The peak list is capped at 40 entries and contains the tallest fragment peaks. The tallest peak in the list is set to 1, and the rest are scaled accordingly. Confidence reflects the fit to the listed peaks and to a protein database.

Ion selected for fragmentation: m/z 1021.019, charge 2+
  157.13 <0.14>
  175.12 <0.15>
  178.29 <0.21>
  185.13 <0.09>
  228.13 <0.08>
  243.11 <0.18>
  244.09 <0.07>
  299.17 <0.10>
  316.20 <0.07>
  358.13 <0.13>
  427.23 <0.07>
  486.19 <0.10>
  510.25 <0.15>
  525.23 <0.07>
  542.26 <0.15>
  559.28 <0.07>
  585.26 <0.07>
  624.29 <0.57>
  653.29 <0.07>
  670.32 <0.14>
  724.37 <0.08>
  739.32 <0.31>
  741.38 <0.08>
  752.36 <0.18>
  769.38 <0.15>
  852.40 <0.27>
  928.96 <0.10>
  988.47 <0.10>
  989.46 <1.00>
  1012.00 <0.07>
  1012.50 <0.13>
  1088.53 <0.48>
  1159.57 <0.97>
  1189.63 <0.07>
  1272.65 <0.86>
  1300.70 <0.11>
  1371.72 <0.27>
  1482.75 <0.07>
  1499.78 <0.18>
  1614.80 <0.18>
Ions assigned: y1 175.12 | y4 510.25 | y5 624.29 | y6 739.32 | y7 852.40 | y8 989.46 | y9 1088.53 | y10 1159.57 | y11 1272.65 | y12 1371.72 | y13 1499.78 | y14 1614.80 | y16^2+ 928.96 | b2 185.13 | b3 299.17 | b4 427.23 | b5 542.26 | b6 670.32 | b7 769.38 | b11 1189.63 | y13-NH3 1482.75 | y13-H2O^2+ 741.38 | b5-NH3 525.23 | b6-NH3 653.29 | b7-NH3 752.36 | a2 157.13 | prec-H2O^2+ 1012.00 | prec-NH3^2+ 1012.50 | internal LN 228.13 | internal NQ 243.11 | internal QD 244.09 | internal NQD 358.13 | internal NQDQ 486.19
Interpretation: ALNQDQVIAVHIDNGFMR
Est. probability: 0.99
PTMs: none; Elemental formula: C88H141N27O27S; Calculated mass: 2040.0211 Da; Protein: GMP synthase [glutamine-hydrolyzing] (Gmps, Q3THK7); Location: 259-276; Species: Mus musculus; Neutral mass: 2040.023 Da; Residues whose order the peaks leave open: A1-L2, G15-M17

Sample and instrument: Taxonomy: Mus musculus. Enzymatic digestion was performed using trypsin. These are HCD spectra acquired on LTQ Orbitrap Elite.